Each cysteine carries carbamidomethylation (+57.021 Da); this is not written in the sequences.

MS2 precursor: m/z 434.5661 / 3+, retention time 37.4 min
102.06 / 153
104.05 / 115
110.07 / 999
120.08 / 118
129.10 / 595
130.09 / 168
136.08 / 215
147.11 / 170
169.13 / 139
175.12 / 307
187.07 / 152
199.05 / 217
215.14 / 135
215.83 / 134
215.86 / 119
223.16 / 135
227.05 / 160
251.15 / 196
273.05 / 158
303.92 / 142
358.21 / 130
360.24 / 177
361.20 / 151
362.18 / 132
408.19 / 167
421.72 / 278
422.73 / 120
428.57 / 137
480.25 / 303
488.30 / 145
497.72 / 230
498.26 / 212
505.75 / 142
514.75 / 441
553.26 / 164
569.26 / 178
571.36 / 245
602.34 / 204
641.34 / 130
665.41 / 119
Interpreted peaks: 175.12: y1 | 360.24: y3 | 488.30: y4 | 602.34: y5 | 358.21: y6++ | 422.73: y7++ | 480.25: y8++ | 569.26: b5-H2O | 428.57: precursor-H2O+++ | 102.06: imm. E
Assignment: QTLDELNQGKR
Reliability: very strong
Modified residues: none
Monoisotopic mass: 1300.6735 Da
Matched intensity: 22%
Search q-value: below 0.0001
From protein: Epiplakin (Eppk1, Q8R0W0)
Protein positions: 1550-1560
Organism: Mus musculus
Stretches of unproven order: Q1-L3, G9-K10

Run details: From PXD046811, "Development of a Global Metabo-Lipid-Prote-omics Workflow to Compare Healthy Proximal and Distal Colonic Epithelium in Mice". The sample analysed here came from Mus musculus. Protease used: trypsin. Acquisition details: instrument Q Exactive HF-X, fragmentation HCD.